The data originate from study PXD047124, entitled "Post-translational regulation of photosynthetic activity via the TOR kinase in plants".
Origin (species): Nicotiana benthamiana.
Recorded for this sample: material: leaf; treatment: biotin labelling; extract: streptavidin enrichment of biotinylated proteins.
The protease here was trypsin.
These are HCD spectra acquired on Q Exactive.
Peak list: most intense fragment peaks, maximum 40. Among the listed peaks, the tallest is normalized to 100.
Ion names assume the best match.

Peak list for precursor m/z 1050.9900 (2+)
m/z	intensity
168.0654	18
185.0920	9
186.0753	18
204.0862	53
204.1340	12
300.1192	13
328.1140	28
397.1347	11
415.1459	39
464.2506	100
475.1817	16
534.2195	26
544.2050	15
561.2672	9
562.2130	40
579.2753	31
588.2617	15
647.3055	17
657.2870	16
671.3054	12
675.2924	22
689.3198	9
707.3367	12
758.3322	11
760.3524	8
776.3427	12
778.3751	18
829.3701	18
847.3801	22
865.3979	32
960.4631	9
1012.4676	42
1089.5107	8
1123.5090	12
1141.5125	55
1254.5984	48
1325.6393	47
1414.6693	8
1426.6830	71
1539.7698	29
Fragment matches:
y2+ +GK	204.13
y4+ +PY	464.25
y5+ +D	579.28
y6+ +Q	707.34
y7+ +A	778.38
y8+ +S	865.40
y9+ +F	1012.47
y10+ +E	1141.51
y11+ +I	1254.60
y12+ +A	1325.64
y13+ +T	1426.68
y14+ +L	1539.77
b2+ +SP	185.09
b3+ +D	300.12
b4+ +D	415.15
b5+ +F	562.21
b6+ +L	675.29
b7+ +T	776.34
b8+ +A	847.38
b9+ +I	960.46
b10+ +E	1089.51
y5-H2O+	561.27
y6-H2O+	689.32
y7-H2O+	760.35
y10-H2O+	1123.51
b4-H2O+	397.13
b5-H2O+	544.21
b6-H2O+	657.29
b7-H2O+	758.33
b8-H2O+	829.37
a5+	534.22
a6+	647.31
internal PDD	328.11
internal PDDF	475.18
internal PDDFL	588.26
Potential peptides:
1. SPDDFLTAIEFSAQDPYGK (99%)
Precursor error: -1.6 ppm; Share of listed intensity explained: 89%; Cleavages seen: 15 of 18; Measured neutral mass: 2099.965 Da; Order taken from the database: S1-P2, P16-Y17, G18-K19